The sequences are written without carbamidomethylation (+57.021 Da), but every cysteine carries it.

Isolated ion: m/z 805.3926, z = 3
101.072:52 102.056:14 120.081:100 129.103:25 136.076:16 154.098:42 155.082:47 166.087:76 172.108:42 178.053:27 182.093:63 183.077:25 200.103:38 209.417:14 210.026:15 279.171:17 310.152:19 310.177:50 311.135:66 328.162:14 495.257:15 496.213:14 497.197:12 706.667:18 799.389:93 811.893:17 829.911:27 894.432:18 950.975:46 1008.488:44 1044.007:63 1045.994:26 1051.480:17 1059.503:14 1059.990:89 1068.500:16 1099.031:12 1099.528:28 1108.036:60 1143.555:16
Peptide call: QAQADLESVQRESRGYSTEIF
Probability correct: 99%
Modifications: none
Molecular formula: C102H160N30O38
Bonds covered: 10 of 20
Order not fixed by the main ion series: S8-E12, S13-E19
Peak labels:
y1: 166.087
y2: 279.171
y9: 1059.503
y14^2: 829.911
y15^2: 894.432
y16^2: 950.975
y17^2: 1008.488
y18^2: 1044.007
y19^2: 1108.036
y20^2: 1143.555
b2: 200.103
b3: 328.162
b19^2: 1068.500
y19-H2O^2: 1099.031
y19-NH3^2: 1099.528
b2-H2O: 182.093
b2-NH3: 183.077
b3-H2O: 310.152
b3-NH3: 311.135
b5-H2O: 496.213
b5-NH3: 497.197
b19-NH3^2: 1059.990
a1: 101.072
a2: 172.108
precursor-H2O^3: 799.389
Imm-E: 102.056
Imm-F: 120.081
Imm-Y: 136.076

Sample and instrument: The sample material stems from Macrostomum lignano. enzyme=Lys-N. The fragmentation method was HCD, and the measurements were made on Q Exactive.